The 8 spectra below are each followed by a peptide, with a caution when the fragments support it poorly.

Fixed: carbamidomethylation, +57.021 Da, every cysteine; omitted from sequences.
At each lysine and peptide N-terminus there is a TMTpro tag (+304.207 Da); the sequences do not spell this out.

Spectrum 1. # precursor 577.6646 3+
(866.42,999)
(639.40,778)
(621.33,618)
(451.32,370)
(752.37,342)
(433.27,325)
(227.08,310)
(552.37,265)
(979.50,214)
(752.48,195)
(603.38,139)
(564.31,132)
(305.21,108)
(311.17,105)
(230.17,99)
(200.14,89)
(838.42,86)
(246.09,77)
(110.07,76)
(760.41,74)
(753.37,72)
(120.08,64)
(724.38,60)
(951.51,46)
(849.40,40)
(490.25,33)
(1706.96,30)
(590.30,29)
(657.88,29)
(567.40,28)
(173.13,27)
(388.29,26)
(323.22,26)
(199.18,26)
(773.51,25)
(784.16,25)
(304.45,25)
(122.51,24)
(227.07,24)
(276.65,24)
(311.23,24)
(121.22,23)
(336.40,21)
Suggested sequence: QMGMNIISTK
Chance of being right: 99%
Other candidates: nothing close
Theoretical neutral mass: 1729.9716 Da
Bond coverage: 9 of 9
Measured neutral mass: 1729.972 Da
Order taken from the database: none
Ions assigned:
(866.42,999) = b(5)
(639.40,778) = y(3)
(621.33,618) = b(3)
(451.32,370) = y(1)
(752.37,342) = b(4)
(433.27,325) = b(1)
(227.08,310) = ?
(552.37,265) = y(2)
(979.50,214) = b(6)
(752.48,195) = y(4)
(603.38,139) = ?
(564.31,132) = b(2)
(305.21,108) = cleaved tag
(311.17,105) = ?
(230.17,99) = ?
(200.14,89) = ?
(838.42,86) = a(5)
(246.09,77) = MN internal
(110.07,76) = ?
(760.41,74) = ?
(753.37,72) = ?
(120.08,64) = ?
(724.38,60) = a(4)
(951.51,46) = a(6)
(849.40,40) = ?
(490.25,33) = ?
(1706.96,30) = ?
(590.30,29) = ?
(657.88,29) = ?
(567.40,28) = ?
(173.13,27) = ?
(388.29,26) = ?
(323.22,26) = ?
(199.18,26) = ?
(773.51,25) = ?
(784.16,25) = ?
(304.45,25) = ?
(122.51,24) = ?
(227.07,24) = ?
(276.65,24) = ?
(311.23,24) = ?
(121.22,23) = ?
(336.40,21) = ?

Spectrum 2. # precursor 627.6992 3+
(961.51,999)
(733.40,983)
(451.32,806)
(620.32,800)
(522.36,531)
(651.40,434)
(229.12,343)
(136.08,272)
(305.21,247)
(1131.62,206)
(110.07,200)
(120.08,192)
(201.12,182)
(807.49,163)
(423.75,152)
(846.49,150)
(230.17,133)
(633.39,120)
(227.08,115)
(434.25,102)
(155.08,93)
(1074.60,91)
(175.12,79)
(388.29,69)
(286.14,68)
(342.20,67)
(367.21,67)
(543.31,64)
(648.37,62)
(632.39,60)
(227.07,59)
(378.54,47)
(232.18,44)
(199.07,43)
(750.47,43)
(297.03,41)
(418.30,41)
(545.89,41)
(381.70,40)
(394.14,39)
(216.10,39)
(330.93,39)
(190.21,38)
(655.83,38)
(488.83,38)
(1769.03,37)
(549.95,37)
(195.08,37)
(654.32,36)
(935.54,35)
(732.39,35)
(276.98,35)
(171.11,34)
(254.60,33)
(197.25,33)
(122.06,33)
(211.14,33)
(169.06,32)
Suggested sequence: EGEIIDLGVEAK
Chance of being right: 99%
Other candidates: nothing close
Theoretical neutral mass: 1880.0752 Da
Bond coverage: 10 of 11
Measured neutral mass: 1880.076 Da
Order taken from the database: G2-E3
Ions assigned:
(961.51,999) = b(6)
(733.40,983) = b(4)
(451.32,806) = y(1)
(620.32,800) = b(3)
(522.36,531) = y(2)
(651.40,434) = y(3)
(229.12,343) = ID internal
(136.08,272) = ?
(305.21,247) = cleaved tag
(1131.62,206) = b(8)
(110.07,200) = ?
(120.08,192) = ?
(201.12,182) = ID-CO internal
(807.49,163) = y(5)
(423.75,152) = ?
(846.49,150) = b(5)
(230.17,133) = ?
(633.39,120) = y(3)-H2O
(227.08,115) = ?
(434.25,102) = b(1)
(155.08,93) = ?
(1074.60,91) = b(7)
(175.12,79) = ?
(388.29,69) = ?
(286.14,68) = DLG internal
(342.20,67) = IID internal
(367.21,67) = ?
(543.31,64) = ?
(648.37,62) = ?
(632.39,60) = ?
(227.07,59) = ?
(378.54,47) = ?
(232.18,44) = ?
(199.07,43) = ?
(750.47,43) = y(4)
(297.03,41) = ?
(418.30,41) = ?
(545.89,41) = ?
(381.70,40) = ?
(394.14,39) = ?
(216.10,39) = ?
(330.93,39) = ?
(190.21,38) = ?
(655.83,38) = ?
(488.83,38) = ?
(1769.03,37) = ?
(549.95,37) = ?
(195.08,37) = ?
(654.32,36) = ?
(935.54,35) = ?
(732.39,35) = ?
(276.98,35) = ?
(171.11,34) = LG internal
(254.60,33) = ?
(197.25,33) = ?
(122.06,33) = ?
(211.14,33) = ?
(169.06,32) = ?

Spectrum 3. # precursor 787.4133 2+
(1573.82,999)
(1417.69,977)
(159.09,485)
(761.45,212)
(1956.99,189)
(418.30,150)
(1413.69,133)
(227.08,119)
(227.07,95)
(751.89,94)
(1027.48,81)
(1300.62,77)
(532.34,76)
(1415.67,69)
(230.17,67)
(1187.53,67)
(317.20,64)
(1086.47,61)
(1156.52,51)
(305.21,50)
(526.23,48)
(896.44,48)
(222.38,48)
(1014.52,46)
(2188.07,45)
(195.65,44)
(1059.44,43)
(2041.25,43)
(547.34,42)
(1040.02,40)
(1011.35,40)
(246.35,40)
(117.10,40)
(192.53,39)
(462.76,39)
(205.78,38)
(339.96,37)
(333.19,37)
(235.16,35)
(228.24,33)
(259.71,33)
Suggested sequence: IEMPQAFFMR
Chance of being right: 90%
Other candidates: nothing close
Theoretical neutral mass: 1572.8117 Da
Bond coverage: 3 of 9
Measured neutral mass: 1572.812 Da
Order taken from the database: P4-R10
Ions assigned:
(1573.82,999) = prec
(1417.69,977) = ?
(159.09,485) = ?
(761.45,212) = ?
(1956.99,189) = ?
(418.30,150) = b(1)
(1413.69,133) = ?
(227.08,119) = ?
(227.07,95) = ?
(751.89,94) = ?
(1027.48,81) = y(8)
(1300.62,77) = ?
(532.34,76) = ?
(1415.67,69) = ?
(230.17,67) = ?
(1187.53,67) = ?
(317.20,64) = ?
(1086.47,61) = ?
(1156.52,51) = y(9)
(305.21,50) = cleaved tag
(526.23,48) = ?
(896.44,48) = y(7)
(222.38,48) = ?
(1014.52,46) = ?
(2188.07,45) = ?
(195.65,44) = ?
(1059.44,43) = ?
(2041.25,43) = ?
(547.34,42) = b(2)
(1040.02,40) = ?
(1011.35,40) = ?
(246.35,40) = ?
(117.10,40) = ?
(192.53,39) = ?
(462.76,39) = ?
(205.78,38) = ?
(339.96,37) = ?
(333.19,37) = ?
(235.16,35) = ?
(228.24,33) = ?
(259.71,33) = ?

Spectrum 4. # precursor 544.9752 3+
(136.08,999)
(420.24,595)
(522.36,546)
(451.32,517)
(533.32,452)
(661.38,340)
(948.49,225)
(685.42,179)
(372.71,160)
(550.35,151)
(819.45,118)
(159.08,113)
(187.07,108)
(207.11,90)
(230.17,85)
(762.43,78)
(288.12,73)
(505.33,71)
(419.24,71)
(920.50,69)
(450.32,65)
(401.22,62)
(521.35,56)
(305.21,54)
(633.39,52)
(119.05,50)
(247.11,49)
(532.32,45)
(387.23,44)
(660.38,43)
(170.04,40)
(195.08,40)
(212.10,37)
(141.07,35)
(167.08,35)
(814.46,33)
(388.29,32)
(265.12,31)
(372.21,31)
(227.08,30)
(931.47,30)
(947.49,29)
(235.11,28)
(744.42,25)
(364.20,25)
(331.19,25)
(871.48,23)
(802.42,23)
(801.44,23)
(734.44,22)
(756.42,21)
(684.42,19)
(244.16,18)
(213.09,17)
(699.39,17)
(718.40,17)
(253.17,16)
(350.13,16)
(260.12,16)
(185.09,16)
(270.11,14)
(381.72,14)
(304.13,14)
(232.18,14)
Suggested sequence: DIQTGEYAK
Chance of being right: 99%
Other candidates: nothing close
Theoretical neutral mass: 1631.9016 Da
Bond coverage: 8 of 8
Measured neutral mass: 1631.904 Da
Order taken from the database: none
Ions assigned:
(136.08,999) = immonium Y
(420.24,595) = b(1)
(522.36,546) = y(2)
(451.32,517) = y(1)
(533.32,452) = b(2)
(661.38,340) = b(3)
(948.49,225) = b(6)
(685.42,179) = y(3)
(372.71,160) = ?
(550.35,151) = ?
(819.45,118) = b(5)
(159.08,113) = TG internal
(187.07,108) = GE internal
(207.11,90) = YA-CO internal
(230.17,85) = ?
(762.43,78) = b(4)
(288.12,73) = TGE internal
(505.33,71) = a(2)
(419.24,71) = ?
(920.50,69) = a(6)
(450.32,65) = ?
(401.22,62) = ?
(521.35,56) = ?
(305.21,54) = cleaved tag
(633.39,52) = a(3)
(119.05,50) = ?
(247.11,49) = ?
(532.32,45) = ?
(387.23,44) = ?
(660.38,43) = ?
(170.04,40) = ?
(195.08,40) = ?
(212.10,37) = ?
(141.07,35) = TG-H2O internal
(167.08,35) = ?
(814.46,33) = y(4)
(388.29,32) = ?
(265.12,31) = ?
(372.21,31) = ?
(227.08,30) = ?
(931.47,30) = b(6)-NH3
(947.49,29) = ?
(235.11,28) = YA internal
(744.42,25) = b(4)-H2O
(364.20,25) = ?
(331.19,25) = ?
(871.48,23) = y(5)
(802.42,23) = b(5)-NH3
(801.44,23) = b(5)-H2O
(734.44,22) = a(4)
(756.42,21) = ?
(684.42,19) = ?
(244.16,18) = ?
(213.09,17) = ?
(699.39,17) = ?
(718.40,17) = ?
(253.17,16) = y(2)-NH3²⁺
(350.13,16) = GEY internal
(260.12,16) = ?
(185.09,16) = ?
(270.11,14) = TGE-H2O internal
(381.72,14) = ?
(304.13,14) = ?
(232.18,14) = ?

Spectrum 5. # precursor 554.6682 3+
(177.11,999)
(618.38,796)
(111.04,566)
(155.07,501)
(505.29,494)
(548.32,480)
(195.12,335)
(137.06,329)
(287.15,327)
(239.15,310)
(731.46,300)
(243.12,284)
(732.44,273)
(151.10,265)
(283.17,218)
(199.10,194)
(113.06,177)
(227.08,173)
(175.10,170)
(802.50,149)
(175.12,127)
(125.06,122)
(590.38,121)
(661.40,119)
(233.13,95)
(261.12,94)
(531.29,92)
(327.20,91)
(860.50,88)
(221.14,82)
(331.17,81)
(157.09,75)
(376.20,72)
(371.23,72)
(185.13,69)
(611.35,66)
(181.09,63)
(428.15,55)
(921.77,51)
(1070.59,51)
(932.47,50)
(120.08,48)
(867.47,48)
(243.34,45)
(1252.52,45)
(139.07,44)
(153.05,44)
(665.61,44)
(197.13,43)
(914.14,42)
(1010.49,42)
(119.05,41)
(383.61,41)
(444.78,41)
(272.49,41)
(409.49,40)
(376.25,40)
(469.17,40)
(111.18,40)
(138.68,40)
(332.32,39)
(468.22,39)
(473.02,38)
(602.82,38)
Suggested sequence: AEILAQALPYIR
Chance of being right: 99%
Other candidates: nothing close
Theoretical neutral mass: 1660.9837 Da
Bond coverage: 9 of 11
Measured neutral mass: 1660.983 Da
Order taken from the database: P9-I11
Ions assigned:
(177.11,999) = ?
(618.38,796) = b(3)
(111.04,566) = ?
(155.07,501) = ?
(505.29,494) = b(2)
(548.32,480) = y(4)
(195.12,335) = ?
(137.06,329) = ?
(287.15,327) = ?
(239.15,310) = ?
(731.46,300) = b(4)
(243.12,284) = ?
(732.44,273) = y(6)
(151.10,265) = ?
(283.17,218) = ?
(199.10,194) = ?
(113.06,177) = ?
(227.08,173) = ?
(175.10,170) = ?
(802.50,149) = b(5)
(175.12,127) = y(1)
(125.06,122) = ?
(590.38,121) = a(3)
(661.40,119) = y(5)
(233.13,95) = ?
(261.12,94) = ?
(531.29,92) = y(4)-NH3
(327.20,91) = ?
(860.50,88) = y(7)
(221.14,82) = ?
(331.17,81) = ?
(157.09,75) = ?
(376.20,72) = ?
(371.23,72) = ?
(185.13,69) = ?
(611.35,66) = ?
(181.09,63) = ?
(428.15,55) = ?
(921.77,51) = ?
(1070.59,51) = ?
(932.47,50) = ?
(120.08,48) = ?
(867.47,48) = ?
(243.34,45) = ?
(1252.52,45) = ?
(139.07,44) = ?
(153.05,44) = ?
(665.61,44) = ?
(197.13,43) = ?
(914.14,42) = ?
(1010.49,42) = ?
(119.05,41) = ?
(383.61,41) = ?
(444.78,41) = ?
(272.49,41) = ?
(409.49,40) = ?
(376.25,40) = b(1)
(469.17,40) = ?
(111.18,40) = ?
(138.68,40) = ?
(332.32,39) = ?
(468.22,39) = ?
(473.02,38) = ?
(602.82,38) = ?

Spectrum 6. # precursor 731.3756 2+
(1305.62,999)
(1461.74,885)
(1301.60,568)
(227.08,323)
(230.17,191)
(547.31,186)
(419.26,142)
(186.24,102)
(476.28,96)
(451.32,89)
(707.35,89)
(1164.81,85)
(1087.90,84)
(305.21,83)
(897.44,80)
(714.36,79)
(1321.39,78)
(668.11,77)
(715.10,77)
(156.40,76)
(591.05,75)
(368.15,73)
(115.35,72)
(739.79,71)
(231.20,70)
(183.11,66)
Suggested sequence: NGACGSCK
Chance of being right: 90%
Other candidates: nothing close
Theoretical neutral mass: 1460.7361 Da
Bond coverage: 5 of 7
Measured neutral mass: 1460.737 Da
Order taken from the database: G5-C7
Ions assigned:
(1305.62,999) = ?
(1461.74,885) = prec
(1301.60,568) = ?
(227.08,323) = ?
(230.17,191) = ?
(547.31,186) = b(3)
(419.26,142) = b(1)
(186.24,102) = ?
(476.28,96) = b(2)
(451.32,89) = y(1)
(707.35,89) = b(4)
(1164.81,85) = ?
(1087.90,84) = ?
(305.21,83) = cleaved tag
(897.44,80) = ?
(714.36,79) = ?
(1321.39,78) = ?
(668.11,77) = ?
(715.10,77) = ?
(156.40,76) = ?
(591.05,75) = ?
(368.15,73) = ?
(115.35,72) = ?
(739.79,71) = ?
(231.20,70) = ?
(183.11,66) = ?

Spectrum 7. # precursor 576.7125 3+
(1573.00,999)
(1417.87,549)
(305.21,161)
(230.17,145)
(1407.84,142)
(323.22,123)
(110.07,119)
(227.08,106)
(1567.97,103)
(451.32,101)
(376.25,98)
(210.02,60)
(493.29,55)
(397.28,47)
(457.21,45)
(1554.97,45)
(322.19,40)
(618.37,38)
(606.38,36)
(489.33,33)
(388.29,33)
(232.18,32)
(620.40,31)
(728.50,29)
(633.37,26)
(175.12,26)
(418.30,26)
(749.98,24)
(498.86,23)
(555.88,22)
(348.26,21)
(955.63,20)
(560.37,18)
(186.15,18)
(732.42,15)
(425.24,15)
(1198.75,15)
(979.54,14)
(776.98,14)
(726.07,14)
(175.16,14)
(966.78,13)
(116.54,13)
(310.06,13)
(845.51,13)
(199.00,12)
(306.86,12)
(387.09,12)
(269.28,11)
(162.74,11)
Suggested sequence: AIENLKK
Chance of being right: 60%
Other candidates: ALENIKK [25%]
Measured neutral mass: 1727.116 Da
Ions assigned (best match):
(1573.00,999) = ?
(1417.87,549) = ?
(305.21,161) = cleaved tag
(230.17,145) = ?
(1407.84,142) = ?
(323.22,123) = ?
(110.07,119) = ?
(227.08,106) = ?
(1567.97,103) = ?
(451.32,101) = y(1)
(376.25,98) = b(1)
(210.02,60) = ?
(493.29,55) = ?
(397.28,47) = ?
(457.21,45) = ?
(1554.97,45) = ?
(322.19,40) = ?
(618.37,38) = b(3)
(606.38,36) = ?
(489.33,33) = b(2)
(388.29,33) = ?
(232.18,32) = ?
(620.40,31) = y(5)²⁺
(728.50,29) = ?
(633.37,26) = ?
(175.12,26) = ?
(418.30,26) = ?
(749.98,24) = ?
(498.86,23) = y(3)²⁺
(555.88,22) = y(4)²⁺
(348.26,21) = a(1)
(955.63,20) = ?
(560.37,18) = ?
(186.15,18) = ?
(732.42,15) = b(4)
(425.24,15) = ?
(1198.75,15) = ?
(979.54,14) = ?
(776.98,14) = ?
(726.07,14) = ?
(175.16,14) = ?
(966.78,13) = ?
(116.54,13) = ?
(310.06,13) = ?
(845.51,13) = b(5)
(199.00,12) = ?
(306.86,12) = ?
(387.09,12) = ?
(269.28,11) = ?
(162.74,11) = ?

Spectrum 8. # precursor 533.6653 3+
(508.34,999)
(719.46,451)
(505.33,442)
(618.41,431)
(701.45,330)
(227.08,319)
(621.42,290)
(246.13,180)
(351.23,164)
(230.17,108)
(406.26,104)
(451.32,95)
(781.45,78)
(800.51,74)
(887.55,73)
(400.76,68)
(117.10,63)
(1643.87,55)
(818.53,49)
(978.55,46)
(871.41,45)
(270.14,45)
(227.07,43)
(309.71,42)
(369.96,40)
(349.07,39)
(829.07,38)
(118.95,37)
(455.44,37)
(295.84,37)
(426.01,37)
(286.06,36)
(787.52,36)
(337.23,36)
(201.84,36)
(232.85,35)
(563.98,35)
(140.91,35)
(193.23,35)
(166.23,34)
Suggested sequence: TVLTVCLGK
Chance of being right: 99%
Other candidates: nothing close
Theoretical neutral mass: 1597.9722 Da
Bond coverage: 8 of 8
Measured neutral mass: 1597.974 Da
Order taken from the database: none
Ions assigned:
(508.34,999) = y(2)
(719.46,451) = b(4)
(505.33,442) = b(2)
(618.41,431) = b(3)
(701.45,330) = b(4)-H2O
(227.08,319) = ?
(621.42,290) = y(3)
(246.13,180) = ?
(351.23,164) = ?
(230.17,108) = ?
(406.26,104) = b(1)
(451.32,95) = y(1)
(781.45,78) = y(4)
(800.51,74) = b(5)-H2O
(887.55,73) = ?
(400.76,68) = ?
(117.10,63) = ?
(1643.87,55) = ?
(818.53,49) = b(5)
(978.55,46) = b(6)
(871.41,45) = ?
(270.14,45) = ?
(227.07,43) = ?
(309.71,42) = ?
(369.96,40) = ?
(349.07,39) = ?
(829.07,38) = ?
(118.95,37) = ?
(455.44,37) = ?
(295.84,37) = ?
(426.01,37) = ?
(286.06,36) = ?
(787.52,36) = ?
(337.23,36) = ?
(201.84,36) = ?
(232.85,35) = ?
(563.98,35) = ?
(140.91,35) = ?
(193.23,35) = ?
(166.23,34) = ?

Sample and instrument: Peptides were produced with trypsin as the protease. These spectra were measured on Orbitrap Exploris 480. Note that fragments of known charge are reported as if singly charged.